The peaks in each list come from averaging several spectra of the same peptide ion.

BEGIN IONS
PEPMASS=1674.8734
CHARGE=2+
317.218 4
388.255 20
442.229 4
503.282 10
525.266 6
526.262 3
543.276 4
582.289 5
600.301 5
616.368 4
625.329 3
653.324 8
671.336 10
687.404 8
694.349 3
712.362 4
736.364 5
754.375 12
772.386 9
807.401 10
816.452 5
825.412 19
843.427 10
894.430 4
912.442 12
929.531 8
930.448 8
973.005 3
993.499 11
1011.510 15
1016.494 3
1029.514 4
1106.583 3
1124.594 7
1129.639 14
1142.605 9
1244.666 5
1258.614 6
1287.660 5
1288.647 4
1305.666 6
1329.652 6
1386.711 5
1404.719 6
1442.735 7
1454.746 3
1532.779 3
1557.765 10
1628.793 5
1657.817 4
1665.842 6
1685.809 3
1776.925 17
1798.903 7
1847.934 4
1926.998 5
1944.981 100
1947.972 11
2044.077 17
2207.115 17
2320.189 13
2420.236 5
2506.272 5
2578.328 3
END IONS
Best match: EAVAATGATASVIYVPAPFC[Carbamidomethyl]KDSILEAIDAGIK (0.99)
Share of listed intensity explained: 83%
Cleavages seen: 23 of 32
Protein: Succinate--CoA ligase [ADP-forming] subunit alpha (sucD, P0AGE9)
Location: 59-91
Annotated peaks: {"317.218": "y3 +GIK", "388.255": "y4 +A", "503.282": "y5 +D", "616.368": "y6 +I", "687.404": "y7 +A", "816.452": "y8 +E", "929.531": "y9 +L", "1129.639": "y11 +SI", "1244.666": "y12 +D", "1532.779": "y14 +C[Carbamidomethyl]K", "1776.925": "y16 +PF", "1847.934": "y17 +A", "1944.981": "y18 +P", "973.005": "y18²⁺", "2044.077": "y19 +V", "2207.115": "y20 +Y", "2320.189": "y21 +I", "2506.272": "y23 +SV", "442.229": "b5", "543.276": "b6 +T", "600.301": "b7 +G", "671.336": "b8 +A", "772.386": "b9 +T", "843.427": "b10 +A", "930.448": "b11 +S", "1029.514": "b12 +V", "1142.605": "b13 +I", "1305.666": "b14 +Y", "1404.719": "b15 +V", "2420.236": "b24", "1926.998": "y18-H2O", "525.266": "b6-H2O", "582.289": "b7-H2O", "653.324": "b8-H2O", "754.375": "b9-H2O", "825.412": "b10-H2O", "912.442": "b11-H2O", "1011.510": "b12-H2O", "1124.594": "b13-H2O", "1287.660": "b14-H2O", "1386.711": "b15-H2O", "1798.903": "b19-H2O", "1258.614": "b25-NH3²⁺", "1665.842": "precursor-H2O²⁺", "526.262": "b6-H2O+i", "1288.647": "b14-H2O+i"}

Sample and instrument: The sample was obtained from Escherichia coli. Fragmentation: HCD.